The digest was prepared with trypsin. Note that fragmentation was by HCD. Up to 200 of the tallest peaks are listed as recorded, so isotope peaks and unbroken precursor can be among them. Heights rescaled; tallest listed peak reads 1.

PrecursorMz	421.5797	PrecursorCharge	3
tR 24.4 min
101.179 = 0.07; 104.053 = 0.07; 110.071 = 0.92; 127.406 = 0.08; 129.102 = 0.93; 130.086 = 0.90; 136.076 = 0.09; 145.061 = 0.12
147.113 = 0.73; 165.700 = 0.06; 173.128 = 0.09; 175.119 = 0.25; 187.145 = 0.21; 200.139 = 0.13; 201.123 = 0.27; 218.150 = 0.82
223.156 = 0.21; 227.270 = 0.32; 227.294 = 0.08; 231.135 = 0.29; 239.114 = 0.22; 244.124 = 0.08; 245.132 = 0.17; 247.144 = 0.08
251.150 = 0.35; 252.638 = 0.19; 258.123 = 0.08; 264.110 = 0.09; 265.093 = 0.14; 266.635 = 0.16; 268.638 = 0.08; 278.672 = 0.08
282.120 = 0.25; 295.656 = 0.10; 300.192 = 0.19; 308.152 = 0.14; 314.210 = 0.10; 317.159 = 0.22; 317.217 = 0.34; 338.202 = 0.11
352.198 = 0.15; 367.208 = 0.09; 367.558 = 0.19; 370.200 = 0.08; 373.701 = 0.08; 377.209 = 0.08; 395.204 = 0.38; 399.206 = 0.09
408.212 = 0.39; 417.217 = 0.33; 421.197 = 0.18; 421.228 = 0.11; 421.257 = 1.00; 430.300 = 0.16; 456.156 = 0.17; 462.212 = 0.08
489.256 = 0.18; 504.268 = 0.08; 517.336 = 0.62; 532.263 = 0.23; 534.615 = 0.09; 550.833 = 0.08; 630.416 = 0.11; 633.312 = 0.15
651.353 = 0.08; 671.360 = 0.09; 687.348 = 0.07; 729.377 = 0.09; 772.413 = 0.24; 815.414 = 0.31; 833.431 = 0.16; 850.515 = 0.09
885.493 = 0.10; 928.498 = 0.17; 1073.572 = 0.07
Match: (+43.01)-THLHTLSLVAK [good]
Modified residues: carbamylation on the N-terminus | Monoisotopic mass: 1261.7143 Da | Error: +2.4 ppm | Matched intensity: 66% | Stretches of unproven order: none
Labelled peaks: y1-H2O = 129.102 | imm H = 110.071 | y1-NH3 = 130.086 | y2 = 218.150 | y1 = 147.113 | y5 = 517.336 | b7-H2O++ = 408.212 | b3 = 395.204 | internal HL = 251.150 | y3 = 317.217 | b7++ = 417.217 | b7-H2O = 815.414 | y2-NH3 = 201.123 | b2 = 282.120 | b4 = 532.263 | internal HT = 239.114 | b5++ = 317.159 | internal HL-CO = 223.156 | y3-NH3 = 300.192 | internal HLHT = 489.256 | b8-H2O = 928.498 | b7 = 833.431 | y4 = 430.300 | b4++ = 266.635 | b5 = 633.312 | internal LHT = 352.198 | b5-H2O++ = 308.152 | y2-H2O = 200.139 | b1 = 145.061 | y6 = 630.416 | internal LSL = 314.210 | b2-H2O = 264.110 | a3 = 367.208 | y8-H2O = 850.515 | y10-H2O++ = 550.833 | a4 = 504.268 | b6++ = 373.701